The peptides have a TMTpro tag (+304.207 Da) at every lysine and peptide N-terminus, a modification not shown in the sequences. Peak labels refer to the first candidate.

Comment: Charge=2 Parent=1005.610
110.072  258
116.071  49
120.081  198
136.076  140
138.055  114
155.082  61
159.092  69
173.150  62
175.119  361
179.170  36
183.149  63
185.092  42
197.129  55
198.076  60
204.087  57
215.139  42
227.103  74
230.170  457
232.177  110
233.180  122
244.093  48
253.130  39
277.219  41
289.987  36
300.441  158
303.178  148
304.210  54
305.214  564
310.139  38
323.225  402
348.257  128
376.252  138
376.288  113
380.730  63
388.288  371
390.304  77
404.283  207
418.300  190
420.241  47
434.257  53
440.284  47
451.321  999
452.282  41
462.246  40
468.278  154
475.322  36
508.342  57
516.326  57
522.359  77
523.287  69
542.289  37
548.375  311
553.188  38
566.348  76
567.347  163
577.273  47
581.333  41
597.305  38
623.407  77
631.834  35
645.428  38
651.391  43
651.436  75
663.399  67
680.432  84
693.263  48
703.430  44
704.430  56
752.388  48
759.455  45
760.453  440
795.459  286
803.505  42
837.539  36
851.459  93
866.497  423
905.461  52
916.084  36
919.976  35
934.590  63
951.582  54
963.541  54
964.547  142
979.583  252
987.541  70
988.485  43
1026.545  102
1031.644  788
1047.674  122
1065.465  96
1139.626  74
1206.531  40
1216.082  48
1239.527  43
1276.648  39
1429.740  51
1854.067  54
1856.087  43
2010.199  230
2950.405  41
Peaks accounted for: y1 at 451.321, y2 at 522.359, y3 at 623.407, y5 at 837.539, y6 at 934.590, y7 at 1031.644, y7++ at 516.326, b1 at 468.278, b2 at 567.347, b3 at 680.432, b4 at 795.459, b5 at 866.497, b6 at 979.583, a1 at 440.284, a6 at 951.582, internal PPTLTA at 581.333, Y immonium at 136.076, cleaved tag at 305.214
Hits:
* YVIN[Deamidated]AIPPTLTAK | 99%
Molecular formula: C82[13C]14H158N16[15N]4O25
Calculated monoisotopic mass: 2009.2058 Da
Intensity explained: 35%
Bond coverage: 11 of 12
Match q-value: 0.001
Residues the ladder does not order: T9-L10

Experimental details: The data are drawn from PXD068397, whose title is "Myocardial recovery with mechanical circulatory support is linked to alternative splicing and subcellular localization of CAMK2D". Sample from Homo sapiens. Digestion protease: trypsin. Measured on Q Exactive HF-X. Fragment peaks have been charge-reduced to 1+ wherever their charge could be determined.